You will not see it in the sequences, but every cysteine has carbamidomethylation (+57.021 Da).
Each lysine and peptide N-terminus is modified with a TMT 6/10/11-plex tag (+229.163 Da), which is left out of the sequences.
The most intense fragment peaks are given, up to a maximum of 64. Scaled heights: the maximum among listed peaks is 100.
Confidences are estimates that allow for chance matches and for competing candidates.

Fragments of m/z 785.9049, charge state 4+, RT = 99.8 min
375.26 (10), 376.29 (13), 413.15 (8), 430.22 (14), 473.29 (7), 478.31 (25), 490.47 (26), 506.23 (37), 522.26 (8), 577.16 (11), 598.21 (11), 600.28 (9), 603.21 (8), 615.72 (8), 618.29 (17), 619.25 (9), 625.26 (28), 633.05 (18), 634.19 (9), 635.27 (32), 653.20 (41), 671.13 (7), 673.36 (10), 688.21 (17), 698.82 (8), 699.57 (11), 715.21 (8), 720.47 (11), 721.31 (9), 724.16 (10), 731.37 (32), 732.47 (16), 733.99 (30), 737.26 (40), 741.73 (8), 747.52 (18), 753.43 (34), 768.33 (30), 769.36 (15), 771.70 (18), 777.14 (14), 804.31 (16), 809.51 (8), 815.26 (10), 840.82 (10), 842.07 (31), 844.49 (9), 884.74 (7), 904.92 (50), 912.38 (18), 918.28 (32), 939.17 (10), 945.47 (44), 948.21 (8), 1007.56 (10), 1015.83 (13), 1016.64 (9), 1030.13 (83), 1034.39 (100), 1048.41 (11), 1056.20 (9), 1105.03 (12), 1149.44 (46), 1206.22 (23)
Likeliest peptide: TEELIES[Phospho]PKLESSEGEIIQTVDR
ID confidence: fair, 80%
Alternatives: nothing close
What each peak is: y4-17 at 473.29, y5-18 at 600.28, y5 at 618.29, y5 isotope at 619.25, y6 at 731.37, y6 isotope at 732.47, b5 at 815.26, y7 at 844.49, b11^2+ at 904.92, b12-18^2+ at 939.17, b12^2+ at 948.21, y16^2+ at 1015.83, b14^2+ at 1056.20, b16^2+ at 1149.44

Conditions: Species of origin: Homo sapiens. Sample details: strain: HEK293T; material: cells; extract: phosphopeptide enrichment (Fe-NTA); fraction: 3. Enzymatic digestion was performed using trypsin. Spectra were acquired by CID fragmentation; the instrument was Orbitrap Fusion Lumos. Expect fragment mass errors of up to 0.5 m/z.